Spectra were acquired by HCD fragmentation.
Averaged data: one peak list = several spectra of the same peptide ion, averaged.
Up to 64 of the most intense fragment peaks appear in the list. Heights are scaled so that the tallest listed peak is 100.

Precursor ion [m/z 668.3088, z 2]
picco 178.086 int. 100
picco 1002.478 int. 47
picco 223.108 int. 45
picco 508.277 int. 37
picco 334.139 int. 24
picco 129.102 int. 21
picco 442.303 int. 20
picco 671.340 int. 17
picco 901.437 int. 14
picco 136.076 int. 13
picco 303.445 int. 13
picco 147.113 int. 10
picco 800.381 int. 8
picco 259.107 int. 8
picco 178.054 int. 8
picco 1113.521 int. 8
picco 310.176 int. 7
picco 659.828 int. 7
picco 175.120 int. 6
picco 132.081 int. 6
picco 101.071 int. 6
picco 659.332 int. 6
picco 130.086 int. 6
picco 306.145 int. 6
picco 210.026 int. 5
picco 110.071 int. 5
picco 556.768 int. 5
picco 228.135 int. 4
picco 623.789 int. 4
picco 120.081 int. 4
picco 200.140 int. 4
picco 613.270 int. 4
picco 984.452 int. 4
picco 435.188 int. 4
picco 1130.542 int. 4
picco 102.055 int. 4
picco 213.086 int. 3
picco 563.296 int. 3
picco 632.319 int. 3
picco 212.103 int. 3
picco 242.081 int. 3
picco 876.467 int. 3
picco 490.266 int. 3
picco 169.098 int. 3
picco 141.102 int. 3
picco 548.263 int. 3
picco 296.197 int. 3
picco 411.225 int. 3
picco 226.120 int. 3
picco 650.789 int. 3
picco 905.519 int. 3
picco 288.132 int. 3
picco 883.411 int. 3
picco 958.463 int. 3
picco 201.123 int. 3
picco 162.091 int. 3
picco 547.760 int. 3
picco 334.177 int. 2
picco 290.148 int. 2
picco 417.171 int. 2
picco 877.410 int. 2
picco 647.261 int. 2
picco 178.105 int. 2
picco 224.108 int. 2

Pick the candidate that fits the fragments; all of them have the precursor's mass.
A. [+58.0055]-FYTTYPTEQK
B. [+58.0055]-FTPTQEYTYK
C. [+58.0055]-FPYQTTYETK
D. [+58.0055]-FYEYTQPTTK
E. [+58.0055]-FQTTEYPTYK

E
Matched ions (b and y): 2 for A, 4 for B, 2 for C, 2 for D and 11 for E.

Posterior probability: 99%
Ion assignments: y1 at 147.113, y2 at 310.176, y3 at 411.225, y4 at 508.277, y5 at 671.340, y6 at 800.381, y7 at 901.437, y8 at 1002.478, y9 at 1130.542, b2 at 334.139, b3 at 435.188, y1-H2O at 129.102, y1-NH3 at 130.086, y4-H2O at 490.266, y7-H2O at 883.411, y9-NH3 at 1113.521, y9-H2O²⁺ at 556.768, b5-H2O at 647.261, a1 at 178.086, a2 at 306.145, imm(Q) at 101.071, imm(E) at 102.055, imm(F) at 120.081, imm(Y) at 136.076